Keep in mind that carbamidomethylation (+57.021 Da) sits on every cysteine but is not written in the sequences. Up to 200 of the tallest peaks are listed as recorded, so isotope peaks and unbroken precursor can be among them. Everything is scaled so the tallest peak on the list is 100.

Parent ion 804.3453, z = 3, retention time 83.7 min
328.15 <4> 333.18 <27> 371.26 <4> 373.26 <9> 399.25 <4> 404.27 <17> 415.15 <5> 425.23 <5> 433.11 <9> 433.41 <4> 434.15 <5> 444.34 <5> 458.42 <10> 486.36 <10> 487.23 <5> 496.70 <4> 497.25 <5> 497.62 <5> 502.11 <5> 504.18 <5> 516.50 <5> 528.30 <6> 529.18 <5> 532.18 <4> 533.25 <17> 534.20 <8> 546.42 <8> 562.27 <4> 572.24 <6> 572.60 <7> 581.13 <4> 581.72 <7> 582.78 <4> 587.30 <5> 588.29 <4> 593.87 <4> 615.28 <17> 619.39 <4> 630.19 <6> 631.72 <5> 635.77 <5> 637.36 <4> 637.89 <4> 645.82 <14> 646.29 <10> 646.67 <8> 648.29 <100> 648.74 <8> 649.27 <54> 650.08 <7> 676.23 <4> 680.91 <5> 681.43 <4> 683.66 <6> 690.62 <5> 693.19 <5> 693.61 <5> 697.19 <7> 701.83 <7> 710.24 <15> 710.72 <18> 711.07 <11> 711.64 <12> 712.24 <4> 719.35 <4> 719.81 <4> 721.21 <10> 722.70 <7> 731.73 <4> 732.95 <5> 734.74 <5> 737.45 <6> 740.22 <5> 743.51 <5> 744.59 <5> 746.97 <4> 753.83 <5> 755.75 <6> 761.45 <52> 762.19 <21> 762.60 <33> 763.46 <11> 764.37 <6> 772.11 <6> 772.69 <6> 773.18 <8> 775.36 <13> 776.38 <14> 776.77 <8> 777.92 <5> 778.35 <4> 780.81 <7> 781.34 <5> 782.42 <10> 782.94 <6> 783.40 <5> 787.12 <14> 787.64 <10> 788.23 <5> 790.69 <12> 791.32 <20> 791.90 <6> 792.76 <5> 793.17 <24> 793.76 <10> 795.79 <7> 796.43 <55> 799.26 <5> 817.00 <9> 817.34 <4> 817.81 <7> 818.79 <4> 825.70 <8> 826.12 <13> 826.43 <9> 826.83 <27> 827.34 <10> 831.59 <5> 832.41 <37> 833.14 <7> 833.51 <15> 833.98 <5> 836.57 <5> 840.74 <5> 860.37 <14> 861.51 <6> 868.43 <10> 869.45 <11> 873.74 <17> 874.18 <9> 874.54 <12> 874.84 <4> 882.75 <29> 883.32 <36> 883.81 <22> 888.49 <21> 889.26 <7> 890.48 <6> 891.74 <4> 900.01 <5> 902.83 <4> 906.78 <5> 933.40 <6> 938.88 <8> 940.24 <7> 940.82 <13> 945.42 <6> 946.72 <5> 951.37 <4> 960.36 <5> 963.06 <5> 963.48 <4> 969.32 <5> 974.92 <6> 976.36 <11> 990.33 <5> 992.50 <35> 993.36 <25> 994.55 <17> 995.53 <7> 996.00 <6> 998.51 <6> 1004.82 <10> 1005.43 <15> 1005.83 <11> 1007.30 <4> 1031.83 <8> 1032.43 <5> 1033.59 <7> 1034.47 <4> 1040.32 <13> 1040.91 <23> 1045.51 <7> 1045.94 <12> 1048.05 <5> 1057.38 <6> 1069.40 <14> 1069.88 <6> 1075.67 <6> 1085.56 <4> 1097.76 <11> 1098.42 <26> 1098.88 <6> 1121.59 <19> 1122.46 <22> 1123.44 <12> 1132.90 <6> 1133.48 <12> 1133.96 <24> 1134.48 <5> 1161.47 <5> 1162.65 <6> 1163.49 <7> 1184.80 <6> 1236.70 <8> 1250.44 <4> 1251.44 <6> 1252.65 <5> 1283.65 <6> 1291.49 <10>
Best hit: SRLEECLGSEEECAIDEADAK, 99%
Modifications: only the fixed ones; Elemental formula: C95H155N27O42S2; Calculated monoisotopic mass: 2410.0264 Da; Precursor mass error: -5.1 ppm; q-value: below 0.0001; Protein's organism: Prymnesium parvum
Marked peaks: y3 at 333.18 | y4 at 404.27 | b4 at 486.36 | y5 at 533.25 | b5 at 615.28 | b11^2 at 645.82 | y6 at 648.29 | y7 at 761.45 | b6 at 775.36 | b14-H2O^2 at 817.00 | b14^2 at 826.12 | y8 at 832.41 | b7 at 888.49 | b8 at 945.42 | y9 at 992.50 | y9 isotope at 993.36 | b19^2 at 1097.76 | y10 at 1121.59

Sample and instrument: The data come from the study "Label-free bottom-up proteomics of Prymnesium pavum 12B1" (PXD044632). organism=Prymnesium parvum. Sample details: strain: 12B1; material: lyophilized cell pellet; extract: tryptic peptides (urea/SDS lysate). Digest: trypsin. Mass spectrometer: Orbitrap Fusion. Fragmentation method: CID. MS2 resolution: low (0.5 m/z tolerance).